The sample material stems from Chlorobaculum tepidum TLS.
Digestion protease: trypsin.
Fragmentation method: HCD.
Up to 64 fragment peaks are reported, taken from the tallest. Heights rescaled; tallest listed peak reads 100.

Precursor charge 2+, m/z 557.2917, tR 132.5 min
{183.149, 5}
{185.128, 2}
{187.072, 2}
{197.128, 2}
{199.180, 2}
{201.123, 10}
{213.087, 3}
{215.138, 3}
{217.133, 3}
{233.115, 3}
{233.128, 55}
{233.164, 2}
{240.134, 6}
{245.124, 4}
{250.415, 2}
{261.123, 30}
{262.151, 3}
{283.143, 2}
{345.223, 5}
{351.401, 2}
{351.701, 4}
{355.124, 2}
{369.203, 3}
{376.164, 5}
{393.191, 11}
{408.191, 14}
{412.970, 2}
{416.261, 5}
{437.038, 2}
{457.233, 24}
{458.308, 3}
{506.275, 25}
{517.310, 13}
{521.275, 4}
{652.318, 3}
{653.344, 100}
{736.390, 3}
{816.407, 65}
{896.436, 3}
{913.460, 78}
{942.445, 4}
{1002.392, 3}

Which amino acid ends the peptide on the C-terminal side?
R = arginine.

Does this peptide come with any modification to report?
No modifications to list.

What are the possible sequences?
SLPYFIMSR - confident

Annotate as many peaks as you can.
{"b2": 201.12, "internal PY-CO": 233.13, "y2-NH3": 245.12, "internal PY": 261.12, "y2": 262.15, "y3-NH3": 376.16, "y3": 393.19, "internal PYF": 408.19, "y7 2+": 457.23, "y4": 506.28, "internal LPYF": 521.28, "internal PYFIM": 652.32, "y5": 653.34, "y6": 816.41, "y7-NH3": 896.44, "y7": 913.46}

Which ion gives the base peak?
The ion observed at m/z 653.344 is y5. It represents the last 5 residues (FIMSR), charge 1+.

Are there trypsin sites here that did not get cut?
None were missed.